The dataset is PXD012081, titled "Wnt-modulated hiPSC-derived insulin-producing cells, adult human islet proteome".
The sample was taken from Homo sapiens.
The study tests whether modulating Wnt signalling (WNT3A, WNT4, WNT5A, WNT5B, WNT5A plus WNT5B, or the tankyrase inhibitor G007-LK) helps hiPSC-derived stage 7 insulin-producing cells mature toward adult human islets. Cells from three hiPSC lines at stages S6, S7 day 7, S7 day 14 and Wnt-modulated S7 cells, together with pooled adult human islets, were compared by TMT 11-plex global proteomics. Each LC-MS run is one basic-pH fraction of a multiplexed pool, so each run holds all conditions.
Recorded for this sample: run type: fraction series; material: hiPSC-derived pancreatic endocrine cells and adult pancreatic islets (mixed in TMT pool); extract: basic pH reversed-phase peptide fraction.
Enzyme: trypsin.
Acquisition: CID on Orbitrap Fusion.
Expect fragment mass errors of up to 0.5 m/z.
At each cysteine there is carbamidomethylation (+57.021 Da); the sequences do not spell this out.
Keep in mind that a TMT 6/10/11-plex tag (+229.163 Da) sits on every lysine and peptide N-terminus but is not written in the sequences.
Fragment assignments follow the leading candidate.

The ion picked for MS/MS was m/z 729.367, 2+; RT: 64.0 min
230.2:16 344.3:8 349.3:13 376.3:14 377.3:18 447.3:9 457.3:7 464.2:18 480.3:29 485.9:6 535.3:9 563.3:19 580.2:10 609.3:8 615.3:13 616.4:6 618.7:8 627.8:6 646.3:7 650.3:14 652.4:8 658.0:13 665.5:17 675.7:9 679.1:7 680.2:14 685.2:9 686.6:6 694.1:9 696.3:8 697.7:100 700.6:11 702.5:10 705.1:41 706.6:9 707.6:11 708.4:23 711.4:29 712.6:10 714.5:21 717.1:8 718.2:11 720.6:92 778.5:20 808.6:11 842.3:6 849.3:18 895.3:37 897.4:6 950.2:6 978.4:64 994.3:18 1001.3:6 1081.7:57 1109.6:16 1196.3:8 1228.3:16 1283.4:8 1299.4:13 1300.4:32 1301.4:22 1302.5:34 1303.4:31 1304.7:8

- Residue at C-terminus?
  R, arginine.

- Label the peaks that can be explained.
  y4	480.3
y5 +E	609.3
y6 +A	680.2
y7 +Q	808.6
y8 +S	895.3
y9 +V	994.3
y10 +S	1081.7
b1 +F	377.3
b2 +S	464.2
b3 +V	563.3
b4 +S	650.3
b5 +Q	778.5
b6 +A	849.3
b7 +E	978.4
b8 +M	1109.6
b10 +SS	1283.4
a3	535.3
y3 or a1	349.3
parent-H2O^2	720.6

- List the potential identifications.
  FSVSQAEMSSR
Chance of being right: 0.99

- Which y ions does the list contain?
  y4, y5, y6, y7, y8, y9 and y10.

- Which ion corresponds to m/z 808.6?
  The ion observed at m/z 808.6 is y7. It represents the last 7 residues (QAEMSSR), charge 1+.

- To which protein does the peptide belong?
  ATP-binding cassette sub-family F member 1 (ABCF1, Q8NE71), residues 284 to 294.

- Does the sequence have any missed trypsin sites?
  There are none.